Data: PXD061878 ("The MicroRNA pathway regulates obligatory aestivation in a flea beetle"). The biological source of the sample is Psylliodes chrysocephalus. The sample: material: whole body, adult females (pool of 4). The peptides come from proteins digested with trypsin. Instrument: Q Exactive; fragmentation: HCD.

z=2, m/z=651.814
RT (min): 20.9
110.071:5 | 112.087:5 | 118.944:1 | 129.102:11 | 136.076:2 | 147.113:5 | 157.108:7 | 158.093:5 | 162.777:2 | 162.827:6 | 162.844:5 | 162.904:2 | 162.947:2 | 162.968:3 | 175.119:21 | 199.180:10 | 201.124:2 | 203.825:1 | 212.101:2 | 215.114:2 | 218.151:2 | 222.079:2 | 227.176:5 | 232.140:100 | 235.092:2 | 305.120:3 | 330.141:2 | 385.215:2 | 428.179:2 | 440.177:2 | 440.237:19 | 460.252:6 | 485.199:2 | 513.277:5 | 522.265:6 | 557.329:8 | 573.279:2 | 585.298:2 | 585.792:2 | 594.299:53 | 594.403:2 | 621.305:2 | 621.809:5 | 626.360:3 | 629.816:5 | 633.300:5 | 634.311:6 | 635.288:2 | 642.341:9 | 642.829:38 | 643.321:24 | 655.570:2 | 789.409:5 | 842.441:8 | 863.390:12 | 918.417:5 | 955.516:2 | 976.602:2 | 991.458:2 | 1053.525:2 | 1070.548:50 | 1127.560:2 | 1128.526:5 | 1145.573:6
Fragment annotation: y9++ 594.299, y1 175.119, y3 440.237, b7 863.390, y1-H2O 157.108, y1-NH3 158.093, Imm-R-NH3 112.087, Imm-H 110.071, b9 1128.526, y7 918.417, y9-H2O++ 585.298, b3 385.215, y9-NH3++ 585.792, a2 201.124, b8 991.458
Rank 1: DLRDTFDQHR (95%)
Modified residues: none
Matched intensity: 28%
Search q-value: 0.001
Species: Psylliodes chrysocephalus
Order taken from the database: L2-R3, D4-D7
Further peaks fit a co-eluting peptide: RQVEISEIDGR (2+, m/z 651.34): y2 232.140, y4 460.252, b4 513.277, b5 626.360, y7 789.409, b7 842.441, b8 955.516, b9 1070.548, y10 1145.573